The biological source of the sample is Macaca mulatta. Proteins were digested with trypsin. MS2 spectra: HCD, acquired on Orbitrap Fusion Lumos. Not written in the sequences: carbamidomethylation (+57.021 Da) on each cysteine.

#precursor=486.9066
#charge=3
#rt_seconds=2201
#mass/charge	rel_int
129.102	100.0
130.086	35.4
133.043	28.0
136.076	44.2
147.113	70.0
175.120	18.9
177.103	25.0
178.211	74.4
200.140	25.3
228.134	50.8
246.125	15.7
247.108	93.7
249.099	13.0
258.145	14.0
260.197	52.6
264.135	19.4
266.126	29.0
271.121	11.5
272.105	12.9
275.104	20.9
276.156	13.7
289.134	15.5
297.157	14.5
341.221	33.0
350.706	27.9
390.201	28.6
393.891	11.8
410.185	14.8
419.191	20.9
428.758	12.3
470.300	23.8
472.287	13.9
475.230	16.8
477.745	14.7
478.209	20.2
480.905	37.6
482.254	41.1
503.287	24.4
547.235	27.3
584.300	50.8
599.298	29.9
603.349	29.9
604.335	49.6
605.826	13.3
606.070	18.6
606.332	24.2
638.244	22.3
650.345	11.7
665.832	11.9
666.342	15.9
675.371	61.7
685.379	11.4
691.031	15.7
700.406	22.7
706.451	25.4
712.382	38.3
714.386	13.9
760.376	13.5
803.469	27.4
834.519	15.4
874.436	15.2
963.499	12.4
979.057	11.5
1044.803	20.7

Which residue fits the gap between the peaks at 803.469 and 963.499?
The two peaks differ by 160.030; this matches cysteine (C) with carbamidomethylation, residue mass 160.031.

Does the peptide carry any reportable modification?
No, none to report.

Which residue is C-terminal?
K (lysine).

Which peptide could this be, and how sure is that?
1. QYGFCKATLNEK, probability 99%

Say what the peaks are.
y1-H2O 129.10, y1-NH3 130.09, imm C(cam) 133.04, imm Y 136.08, y1 147.11, y2-H2O 258.15, a2 264.14, b2-NH3 275.10, y2 276.16, y3 390.20, b7-H2O++ 419.19, b4-H2O 478.21, p-H2O+++ 480.91, y8++ 482.25, y4 503.29, y10++ 584.30, y5 604.34, b5-H2O 638.24, y11++ 665.83, y6 675.37, y7 803.47, y8 963.50

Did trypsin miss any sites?
Count: 1. Location: after K6.